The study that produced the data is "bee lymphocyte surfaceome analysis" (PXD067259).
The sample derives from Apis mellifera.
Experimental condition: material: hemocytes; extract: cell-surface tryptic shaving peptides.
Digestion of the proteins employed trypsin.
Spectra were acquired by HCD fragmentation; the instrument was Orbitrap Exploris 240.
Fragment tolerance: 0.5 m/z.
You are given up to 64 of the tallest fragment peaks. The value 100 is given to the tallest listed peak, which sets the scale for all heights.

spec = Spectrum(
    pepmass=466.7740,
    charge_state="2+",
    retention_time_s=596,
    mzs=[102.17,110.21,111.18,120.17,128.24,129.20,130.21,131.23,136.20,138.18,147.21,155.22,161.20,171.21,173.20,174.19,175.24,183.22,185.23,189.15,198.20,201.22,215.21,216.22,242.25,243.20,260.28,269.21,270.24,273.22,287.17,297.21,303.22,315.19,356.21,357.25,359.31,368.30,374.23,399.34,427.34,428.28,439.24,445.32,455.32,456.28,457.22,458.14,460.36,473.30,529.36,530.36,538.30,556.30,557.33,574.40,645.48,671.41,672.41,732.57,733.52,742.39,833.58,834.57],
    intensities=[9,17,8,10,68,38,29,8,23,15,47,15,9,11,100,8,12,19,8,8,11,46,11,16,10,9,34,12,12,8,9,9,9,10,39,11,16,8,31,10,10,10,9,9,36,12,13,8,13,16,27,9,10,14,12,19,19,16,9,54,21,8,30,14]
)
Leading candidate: VTSANTVIK
Confidence in the match: 99%
Mods: none | Precursor error: -0.4 ppm | Matched intensity: 43% | Bond coverage: 5 of 8 | Protein match: Nucleolin 1 isoform X1 (LOC725047, A0A7M7G247) | Neutral mass: 931.533 Da | Residues whose order the peaks leave open: A4-N5, T6-I8
Assigned peaks:
147.21 → y1
173.20 → a2
183.22 → b2-H2O
201.22 → b2
242.25 → y2-H2O
260.28 → y2 or a3
270.24 → b3-H2O
359.31 → y3 or b4
455.32 → b5-H2O
460.36 → y4
473.30 → b5
574.40 → y5 or b6
645.48 → y6
732.57 → y7
733.52 → y7+i
833.58 → y8
834.57 → y8+i